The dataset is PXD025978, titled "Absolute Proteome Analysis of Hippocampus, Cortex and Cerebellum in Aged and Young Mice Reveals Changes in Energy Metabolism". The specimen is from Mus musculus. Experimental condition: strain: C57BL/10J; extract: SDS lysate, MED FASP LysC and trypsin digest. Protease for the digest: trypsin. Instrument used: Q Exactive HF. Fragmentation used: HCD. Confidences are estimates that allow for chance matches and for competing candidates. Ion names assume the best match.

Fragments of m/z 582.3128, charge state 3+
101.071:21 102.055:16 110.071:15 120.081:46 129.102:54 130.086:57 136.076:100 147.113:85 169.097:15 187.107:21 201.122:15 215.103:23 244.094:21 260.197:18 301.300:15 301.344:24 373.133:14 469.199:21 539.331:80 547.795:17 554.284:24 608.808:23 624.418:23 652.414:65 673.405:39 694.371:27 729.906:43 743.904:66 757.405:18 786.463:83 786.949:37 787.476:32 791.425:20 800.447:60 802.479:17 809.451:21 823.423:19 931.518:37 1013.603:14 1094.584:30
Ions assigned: 147.11: y1+ +K; 260.20: y2+ +L; 673.41: y5+ +QER; 1013.60: y8+ +NII; 823.42: y13++; 215.10: b2+ +VD; 129.10: y1-H2O+; 130.09: y1-NH3+; 757.41: y12-NH3++; 187.11: a2+; 373.13: int. DQE; 101.07: imm Q; 102.06: imm E
Likeliest peptide: VDQEIM[Oxidation]NIIQERLK - very likely
Modifications: oxidation on M6
Molecular formula: C74H129N21O25S
Error: -1.3 ppm
Backbone bonds with an ion: 6 of 13
Source protein: NADH dehydrogenase [ubiquinone] 1 beta subcomplex subunit 10 (Ndufb10, Q9DCS9)
Taxon: Mus musculus
Precursor neutral mass: 1743.917 Da
Order taken from the database: Q3-M6, N7-I9, Q10-R12